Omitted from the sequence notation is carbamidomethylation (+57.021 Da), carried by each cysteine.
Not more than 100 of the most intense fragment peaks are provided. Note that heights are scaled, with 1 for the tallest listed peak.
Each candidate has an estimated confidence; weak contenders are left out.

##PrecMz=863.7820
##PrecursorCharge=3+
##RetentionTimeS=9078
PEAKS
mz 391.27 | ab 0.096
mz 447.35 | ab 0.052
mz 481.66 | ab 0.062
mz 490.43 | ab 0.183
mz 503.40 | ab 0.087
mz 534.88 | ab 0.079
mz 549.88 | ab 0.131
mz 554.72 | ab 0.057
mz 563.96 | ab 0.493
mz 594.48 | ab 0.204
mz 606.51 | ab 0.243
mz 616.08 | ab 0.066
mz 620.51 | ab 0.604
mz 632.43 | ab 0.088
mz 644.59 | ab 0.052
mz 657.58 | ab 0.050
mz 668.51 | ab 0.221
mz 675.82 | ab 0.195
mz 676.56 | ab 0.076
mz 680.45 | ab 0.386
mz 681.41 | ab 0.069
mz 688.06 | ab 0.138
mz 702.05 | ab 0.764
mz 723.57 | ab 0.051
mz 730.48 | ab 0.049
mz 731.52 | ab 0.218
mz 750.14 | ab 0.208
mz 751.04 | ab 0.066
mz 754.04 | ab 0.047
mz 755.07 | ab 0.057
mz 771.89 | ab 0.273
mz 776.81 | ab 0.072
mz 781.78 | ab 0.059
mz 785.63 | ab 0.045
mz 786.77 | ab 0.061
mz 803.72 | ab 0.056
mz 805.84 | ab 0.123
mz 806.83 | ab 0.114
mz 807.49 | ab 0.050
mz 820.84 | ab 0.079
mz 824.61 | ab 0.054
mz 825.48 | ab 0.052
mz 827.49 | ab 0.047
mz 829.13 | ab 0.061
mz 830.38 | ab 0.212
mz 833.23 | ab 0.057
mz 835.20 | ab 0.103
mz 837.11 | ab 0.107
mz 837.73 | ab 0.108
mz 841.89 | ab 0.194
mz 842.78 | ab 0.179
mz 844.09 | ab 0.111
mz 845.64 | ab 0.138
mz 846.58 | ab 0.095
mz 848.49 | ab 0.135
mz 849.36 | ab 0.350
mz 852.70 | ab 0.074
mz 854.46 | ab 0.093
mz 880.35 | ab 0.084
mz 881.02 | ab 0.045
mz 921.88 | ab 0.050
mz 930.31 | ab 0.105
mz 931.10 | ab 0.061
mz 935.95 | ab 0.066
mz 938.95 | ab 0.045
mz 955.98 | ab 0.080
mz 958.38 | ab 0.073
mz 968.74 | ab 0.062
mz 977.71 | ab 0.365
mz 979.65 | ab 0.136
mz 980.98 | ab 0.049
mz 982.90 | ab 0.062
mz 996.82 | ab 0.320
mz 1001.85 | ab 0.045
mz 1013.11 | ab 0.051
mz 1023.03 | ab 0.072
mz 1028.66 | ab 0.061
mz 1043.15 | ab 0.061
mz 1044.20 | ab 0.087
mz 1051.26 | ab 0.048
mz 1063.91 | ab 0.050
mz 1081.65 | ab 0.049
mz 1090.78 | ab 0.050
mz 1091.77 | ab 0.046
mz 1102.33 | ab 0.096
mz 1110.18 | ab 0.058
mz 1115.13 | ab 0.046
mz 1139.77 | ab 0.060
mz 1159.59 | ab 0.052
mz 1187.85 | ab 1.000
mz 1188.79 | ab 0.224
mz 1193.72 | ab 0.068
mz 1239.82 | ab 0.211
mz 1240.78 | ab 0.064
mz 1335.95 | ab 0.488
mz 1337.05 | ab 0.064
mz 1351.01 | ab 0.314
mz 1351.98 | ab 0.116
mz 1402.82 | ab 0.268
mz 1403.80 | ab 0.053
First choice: [+43.0058]-ETRLHPSDFIYPIFVVEGLEGK, probability 70%
Peak labels: [(490.43, "b8++"), (503.40, "y5"), (563.96, "b9++"), (594.48, "y11++"), (620.51, "b10++ or b15+++"), (632.43, "y6"), (675.82, "y12++"), (680.45, "b5"), (681.41, "b5 13C"), (702.05, "b11++"), (731.52, "y7"), (930.31, "b15++"), (955.98, "y17++"), (977.71, "y9"), (979.65, "b8 or b16++"), (1044.20, "b17++"), (1090.78, "y10"), (1187.85, "y11"), (1188.79, "y11 13C"), (1193.72, "b20++"), (1239.82, "b10"), (1240.78, "b10 13C"), (1351.01, "y12"), (1351.98, "y12 13C"), (1402.82, "b11"), (1403.80, "b11 13C")]

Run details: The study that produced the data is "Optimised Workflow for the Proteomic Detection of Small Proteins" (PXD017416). Material from Bacillus subtilis subsp. subtilis str. 168 was analysed. Recorded for this sample: strain: 168 trp+; material: cells; extract: Lys-C digest; method: LTQ Orbitrap Elite, CID. Fragmentation = CID. Expect fragment mass errors of up to 0.5 m/z.